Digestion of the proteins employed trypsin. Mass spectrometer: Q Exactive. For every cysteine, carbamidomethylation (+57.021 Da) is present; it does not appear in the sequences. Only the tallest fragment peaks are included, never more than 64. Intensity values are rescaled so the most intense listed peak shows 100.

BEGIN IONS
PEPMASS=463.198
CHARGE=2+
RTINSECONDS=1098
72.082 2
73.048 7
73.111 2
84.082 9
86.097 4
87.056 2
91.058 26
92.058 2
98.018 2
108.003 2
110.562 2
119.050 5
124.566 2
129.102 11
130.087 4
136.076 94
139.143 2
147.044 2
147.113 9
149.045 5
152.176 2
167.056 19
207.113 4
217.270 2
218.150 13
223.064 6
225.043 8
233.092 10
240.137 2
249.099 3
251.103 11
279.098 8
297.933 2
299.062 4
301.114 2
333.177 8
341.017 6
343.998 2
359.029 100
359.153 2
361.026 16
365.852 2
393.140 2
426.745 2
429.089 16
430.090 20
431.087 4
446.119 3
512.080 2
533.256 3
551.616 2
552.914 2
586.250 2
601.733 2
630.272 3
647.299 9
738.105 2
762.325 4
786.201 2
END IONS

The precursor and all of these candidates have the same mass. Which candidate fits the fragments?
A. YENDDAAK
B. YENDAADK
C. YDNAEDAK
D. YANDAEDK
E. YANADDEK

Candidate C. Looking at matched b and y ions, we get 3 for A, 3 for B, 8 for C, 2 for D and 2 for E.

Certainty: high, 99%
Interpreted peaks: 147.113 (y1), 218.150 (y2), 333.177 (y3), 533.256 (y5), 647.299 (y6), 762.325 (y7), 279.098 (b2), 393.140 (b3), 129.102 (y1-H2O), 130.087 (y1-NH3), 630.272 (y6-NH3), 251.103 (a2), 301.114 (internal DNA), 84.082 (immonium K-NH3), 87.056 (immonium N), 136.076 (immonium Y)